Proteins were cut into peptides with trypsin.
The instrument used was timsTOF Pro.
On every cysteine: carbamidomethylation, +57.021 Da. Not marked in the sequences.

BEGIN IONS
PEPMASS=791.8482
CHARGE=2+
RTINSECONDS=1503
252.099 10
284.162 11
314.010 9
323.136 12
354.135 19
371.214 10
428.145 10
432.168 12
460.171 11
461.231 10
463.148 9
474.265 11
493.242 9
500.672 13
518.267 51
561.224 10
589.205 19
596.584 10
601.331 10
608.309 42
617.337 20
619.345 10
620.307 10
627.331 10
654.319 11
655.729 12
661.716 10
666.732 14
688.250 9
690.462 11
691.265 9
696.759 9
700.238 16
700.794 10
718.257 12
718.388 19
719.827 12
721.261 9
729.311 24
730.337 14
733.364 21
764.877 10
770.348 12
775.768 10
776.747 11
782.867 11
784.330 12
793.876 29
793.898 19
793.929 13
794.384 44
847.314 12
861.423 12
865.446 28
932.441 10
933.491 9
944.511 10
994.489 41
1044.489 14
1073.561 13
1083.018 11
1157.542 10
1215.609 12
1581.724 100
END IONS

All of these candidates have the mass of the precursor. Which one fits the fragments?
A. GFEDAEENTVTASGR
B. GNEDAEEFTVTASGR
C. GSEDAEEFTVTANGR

Choose C, GSEDAEEFTVTANGR. How many b and y ions match? 0 for A, 0 for B and 9 for C.

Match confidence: very high, 99%
Ion assignments: 518.267 y5+; 994.489 y9+; 865.446 y8+; 617.337 y6+; 718.388 y7+; 589.205 b6+; 700.238 b7-H2O+; 719.827 y13++; 718.257 b7+; 847.314 b8-H2O+; 460.171 b5+